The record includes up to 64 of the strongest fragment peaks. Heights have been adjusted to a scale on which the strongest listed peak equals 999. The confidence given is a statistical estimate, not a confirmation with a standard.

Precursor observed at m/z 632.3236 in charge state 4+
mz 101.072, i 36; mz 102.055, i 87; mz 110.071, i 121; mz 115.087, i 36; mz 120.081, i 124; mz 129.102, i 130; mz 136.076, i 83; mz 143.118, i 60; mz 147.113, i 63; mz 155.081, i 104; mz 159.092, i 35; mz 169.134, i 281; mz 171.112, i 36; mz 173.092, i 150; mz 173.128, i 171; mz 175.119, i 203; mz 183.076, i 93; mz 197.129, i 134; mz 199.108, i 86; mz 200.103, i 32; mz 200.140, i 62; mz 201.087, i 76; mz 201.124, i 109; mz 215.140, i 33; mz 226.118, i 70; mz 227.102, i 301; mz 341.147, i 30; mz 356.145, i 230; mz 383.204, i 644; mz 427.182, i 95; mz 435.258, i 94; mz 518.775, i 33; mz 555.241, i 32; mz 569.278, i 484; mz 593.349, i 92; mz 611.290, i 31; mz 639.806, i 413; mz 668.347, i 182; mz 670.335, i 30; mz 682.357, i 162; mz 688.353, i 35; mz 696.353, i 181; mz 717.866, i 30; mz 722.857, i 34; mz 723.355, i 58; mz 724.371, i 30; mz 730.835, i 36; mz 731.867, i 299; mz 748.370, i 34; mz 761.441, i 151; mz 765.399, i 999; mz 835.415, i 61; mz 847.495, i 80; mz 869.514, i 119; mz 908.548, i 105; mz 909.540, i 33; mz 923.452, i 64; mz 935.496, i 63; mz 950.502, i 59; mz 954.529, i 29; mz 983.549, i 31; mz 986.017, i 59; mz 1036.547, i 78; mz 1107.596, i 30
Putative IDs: {"EAPEEAQLDRPGQGIAVPVGEAHR": "90%"}
Mods: none
Theoretical neutral mass: 2525.2623 Da
Share of listed intensity explained: 58%
Cleavages seen: 8 of 23
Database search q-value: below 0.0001
From protein: Solute carrier family 38 member 10 (SLC38A10, Q9HBR0)
Position in protein: 473-496
Species: Homo sapiens
Measured neutral mass: 2525.265 Da
Peaks accounted for: y1 = 175.119; y5 = 569.278; y6 = 668.347; y7 = 765.399; y7^2+ = 383.204; y9 = 935.496; y18^2+ = 950.502; b2 = 201.087; b4 = 427.182; y7-NH3 = 748.370; b2-H2O = 183.076; b14-H2O^2+ = 730.835; a1 = 102.055; a2 = 173.092; int. GI-CO = 143.118; int. PG = 155.081; int. VP-CO = 169.134; int. GI = 171.112; int. VP = 197.129; int. PE-CO = 199.108; int. AQ = 200.103; int. PE = 227.102; int. PEE = 356.145; int. PEEAQ = 555.241; imm. Q = 101.072; imm. H = 110.071

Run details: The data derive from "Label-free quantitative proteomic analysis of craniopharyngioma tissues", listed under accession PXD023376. Material from Homo sapiens was analysed. Label-free proteomic comparison of the two craniopharyngioma subtypes, adamantinomatous (ACP) and papillary (PCP), using frozen tumor tissue. Six ACP and six PCP tumors were each analysed by single-run LC-MS/MS to find subtype-associated protein changes. Recorded for this sample: material: tumor tissue; clinical group: adamantinomatous craniopharyngioma. The digesting enzyme was trypsin. The instrument was Q Exactive Plus, and the fragmentation method was HCD.